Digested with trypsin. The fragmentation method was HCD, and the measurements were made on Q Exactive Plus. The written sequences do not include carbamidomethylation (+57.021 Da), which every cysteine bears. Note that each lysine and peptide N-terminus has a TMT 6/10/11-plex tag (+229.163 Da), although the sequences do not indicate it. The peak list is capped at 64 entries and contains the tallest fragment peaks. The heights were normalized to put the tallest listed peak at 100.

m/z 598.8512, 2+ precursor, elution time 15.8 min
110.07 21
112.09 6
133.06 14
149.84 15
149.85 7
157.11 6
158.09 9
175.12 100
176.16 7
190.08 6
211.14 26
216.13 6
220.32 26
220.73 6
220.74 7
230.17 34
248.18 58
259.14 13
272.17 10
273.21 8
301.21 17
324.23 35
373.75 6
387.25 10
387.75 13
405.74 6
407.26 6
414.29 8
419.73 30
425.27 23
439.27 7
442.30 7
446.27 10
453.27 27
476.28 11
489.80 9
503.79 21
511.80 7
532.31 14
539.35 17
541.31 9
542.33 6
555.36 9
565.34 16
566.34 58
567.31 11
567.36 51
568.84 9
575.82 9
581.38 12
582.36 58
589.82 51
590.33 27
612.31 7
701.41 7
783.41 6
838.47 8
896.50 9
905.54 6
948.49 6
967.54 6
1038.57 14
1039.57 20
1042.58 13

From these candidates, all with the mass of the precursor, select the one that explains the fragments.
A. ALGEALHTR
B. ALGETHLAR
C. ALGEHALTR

Final answer: B, ALGETHLAR. In terms of matched b and y ions, the counts are 6 for A, 10 for B and 6 for C.

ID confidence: 0.99
Peaks accounted for: immonium H at 110.07, immonium R-NH3 at 112.09, y1-H2O at 157.11, y1-NH3 at 158.09, y1 at 175.12, whole tag at 230.17, a1 at 273.21, b1 at 301.21, b2 at 414.29, b6^2 at 419.73, b7^2 at 476.28, b8^2 at 511.80, b5 at 701.41, y7 at 783.41, b6 at 838.47, y8 at 896.50